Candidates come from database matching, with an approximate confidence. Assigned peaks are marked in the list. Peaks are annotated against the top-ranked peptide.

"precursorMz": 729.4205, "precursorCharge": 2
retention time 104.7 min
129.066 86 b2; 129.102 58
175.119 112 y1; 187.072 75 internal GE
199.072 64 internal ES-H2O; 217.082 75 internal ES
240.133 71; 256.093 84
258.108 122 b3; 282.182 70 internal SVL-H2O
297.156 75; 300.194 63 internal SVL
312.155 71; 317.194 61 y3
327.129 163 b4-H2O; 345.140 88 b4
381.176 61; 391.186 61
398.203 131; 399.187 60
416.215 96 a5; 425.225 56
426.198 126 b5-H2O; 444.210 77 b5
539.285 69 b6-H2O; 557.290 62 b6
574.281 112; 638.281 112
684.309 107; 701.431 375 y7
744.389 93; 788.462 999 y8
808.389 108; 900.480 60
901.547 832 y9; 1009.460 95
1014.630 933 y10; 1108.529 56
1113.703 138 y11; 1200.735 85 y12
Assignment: AGESVLISGTILAAR - 0.99
PTMs: none
Elemental formula: C63H112N18O21
Calculated monoisotopic mass: 1456.8249 Da
Error: +1.0 ppm
Share of listed intensity explained: 76%
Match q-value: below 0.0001
From protein: Fumarate hydratase (HCBAA847_0870, A0AAI8MM29)
Protein positions: 21-35
Taxon: Helicobacter cinaedi
Precursor neutral mass: 1456.826 Da

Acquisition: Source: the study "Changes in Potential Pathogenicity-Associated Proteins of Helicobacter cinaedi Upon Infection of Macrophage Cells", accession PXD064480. Taxonomy: Helicobacter cinaedi CCUG 18818 = ATCC BAA-847. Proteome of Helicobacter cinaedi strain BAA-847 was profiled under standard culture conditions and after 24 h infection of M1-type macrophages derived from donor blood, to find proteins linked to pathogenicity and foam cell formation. The digesting enzyme was trypsin. These spectra were measured on Q Exactive HF.